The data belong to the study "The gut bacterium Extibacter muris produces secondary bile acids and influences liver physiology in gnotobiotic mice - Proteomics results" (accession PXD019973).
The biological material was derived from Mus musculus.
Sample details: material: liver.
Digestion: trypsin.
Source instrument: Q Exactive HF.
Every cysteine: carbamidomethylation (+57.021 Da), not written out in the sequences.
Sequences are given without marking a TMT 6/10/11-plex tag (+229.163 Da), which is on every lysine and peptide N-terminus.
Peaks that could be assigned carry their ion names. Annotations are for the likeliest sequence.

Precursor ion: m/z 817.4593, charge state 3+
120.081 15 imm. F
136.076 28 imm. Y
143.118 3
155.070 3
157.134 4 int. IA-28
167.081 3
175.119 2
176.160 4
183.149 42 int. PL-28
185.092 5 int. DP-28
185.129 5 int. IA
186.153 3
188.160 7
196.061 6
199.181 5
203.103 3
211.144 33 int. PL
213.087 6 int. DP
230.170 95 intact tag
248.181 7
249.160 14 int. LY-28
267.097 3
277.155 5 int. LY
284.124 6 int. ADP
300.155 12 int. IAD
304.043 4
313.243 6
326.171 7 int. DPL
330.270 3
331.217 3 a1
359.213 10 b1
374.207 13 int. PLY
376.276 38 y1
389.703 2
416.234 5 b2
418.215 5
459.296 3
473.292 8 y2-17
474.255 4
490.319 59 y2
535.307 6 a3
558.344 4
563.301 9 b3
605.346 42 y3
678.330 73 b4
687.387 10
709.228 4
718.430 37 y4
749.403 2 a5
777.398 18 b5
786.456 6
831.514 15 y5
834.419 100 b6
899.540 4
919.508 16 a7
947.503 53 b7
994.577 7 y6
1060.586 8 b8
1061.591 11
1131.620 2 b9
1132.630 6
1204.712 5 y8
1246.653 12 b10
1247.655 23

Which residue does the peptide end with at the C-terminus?
K = lysine.

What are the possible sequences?
EGFDVGIIADPLYILDNK, probability 99%

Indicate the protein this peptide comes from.
Long-chain fatty acid transport protein 5 (Slc27a5, Q4LDG0), residues 650 to 667.

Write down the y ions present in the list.
y1, y2, y3, y4, y5, y6 and y8.

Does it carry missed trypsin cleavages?
Count: 0.

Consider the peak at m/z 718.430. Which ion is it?
The m/z 718.430 peak is y4, meaning the last 4 residues (LDNK), charge 1+.